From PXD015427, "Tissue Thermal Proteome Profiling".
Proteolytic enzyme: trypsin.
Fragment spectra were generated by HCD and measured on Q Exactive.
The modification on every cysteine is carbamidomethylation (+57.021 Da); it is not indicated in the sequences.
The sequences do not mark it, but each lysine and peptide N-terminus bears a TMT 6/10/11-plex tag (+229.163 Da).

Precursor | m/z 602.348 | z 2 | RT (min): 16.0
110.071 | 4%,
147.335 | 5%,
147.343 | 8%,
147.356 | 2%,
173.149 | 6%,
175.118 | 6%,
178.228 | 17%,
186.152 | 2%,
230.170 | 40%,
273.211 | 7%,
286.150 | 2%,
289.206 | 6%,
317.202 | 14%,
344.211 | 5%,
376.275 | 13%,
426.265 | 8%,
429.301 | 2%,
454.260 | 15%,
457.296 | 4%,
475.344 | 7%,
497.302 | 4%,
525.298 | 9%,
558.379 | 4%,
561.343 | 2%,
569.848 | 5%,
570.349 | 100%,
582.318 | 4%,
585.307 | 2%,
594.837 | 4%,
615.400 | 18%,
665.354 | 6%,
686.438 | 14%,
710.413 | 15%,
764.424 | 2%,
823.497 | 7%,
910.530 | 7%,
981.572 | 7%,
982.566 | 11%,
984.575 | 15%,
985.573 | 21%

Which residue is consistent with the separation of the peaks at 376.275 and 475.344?
The interval measures 99.069 and matches valine (V), residue mass 99.068.

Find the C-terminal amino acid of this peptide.
K, lysine.

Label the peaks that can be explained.
* 376.275 = y1
* 475.344 = y2
* 317.202 = b1
* 454.260 = b2
* 525.298 = b3
* 582.318 = b4
* 558.379 = y3-64
* 615.400 = y4-64
* 686.438 = y5-64
* 823.497 = y6-64
* 665.354 = b5-64
* 764.424 = b6-64
* 289.206 = a1
* 426.265 = a2
* 497.302 = a3
* 570.349 = parent-64^2+
* 110.071 = immonium H
* 230.170 = tag ion

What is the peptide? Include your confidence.
- SHAGM(ox)VK (99%)

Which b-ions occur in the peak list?
b1, b2, b3 and b4.

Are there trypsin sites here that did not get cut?
Missed sites: 0.

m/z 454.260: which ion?
Peak at m/z 454.260, assigned b2: the first 2 residues (SH), charge 1+.